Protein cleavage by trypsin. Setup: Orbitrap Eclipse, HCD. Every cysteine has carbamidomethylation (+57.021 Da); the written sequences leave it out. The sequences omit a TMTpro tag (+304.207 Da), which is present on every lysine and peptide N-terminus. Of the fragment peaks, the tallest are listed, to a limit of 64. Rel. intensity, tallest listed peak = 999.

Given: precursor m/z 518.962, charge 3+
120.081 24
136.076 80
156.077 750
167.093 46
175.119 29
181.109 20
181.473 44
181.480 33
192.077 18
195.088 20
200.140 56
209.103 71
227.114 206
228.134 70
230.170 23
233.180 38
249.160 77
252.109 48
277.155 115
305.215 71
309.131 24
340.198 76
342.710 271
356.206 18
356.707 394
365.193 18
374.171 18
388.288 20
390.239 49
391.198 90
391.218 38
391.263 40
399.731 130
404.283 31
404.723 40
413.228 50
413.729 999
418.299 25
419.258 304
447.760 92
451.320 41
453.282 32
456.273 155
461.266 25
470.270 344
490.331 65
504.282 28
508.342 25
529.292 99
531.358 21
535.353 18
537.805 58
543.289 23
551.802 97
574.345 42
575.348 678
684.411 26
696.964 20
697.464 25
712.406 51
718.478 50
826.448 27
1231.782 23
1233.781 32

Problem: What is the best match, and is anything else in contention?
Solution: NVGHNIYILAH
Estimated confidence: almost certain, 99%

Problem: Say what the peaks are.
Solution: 136.08: Imm-Y, 156.08: y1+, 167.09: int. GH-CO, 195.09: int. GH, 200.14: int. NI-CO, 209.10: y2-H2O+, 227.11: y2+, 228.13: int. NI, 249.16: int. IY-CO, 252.11: int. HN, 277.16: int. IY, 305.22: intact tag, 309.13: int. GHN, 340.20: y3+, 356.71: b4++, 365.19: int. HNI, 390.24: int. IYI, 391.20: int. NIY, 391.26: a1+, 404.72: b5-H2O++, 413.73: b5++, 419.26: b1+, 453.28: y4+, 461.27: b6-H2O++, 470.27: b6++, 490.33: a2+, 504.28: int. NIYI, 543.29: b7-NH3++, 551.80: b7++, 575.35: b3+, 684.41: a4+, 712.41: b4+, 826.45: b5+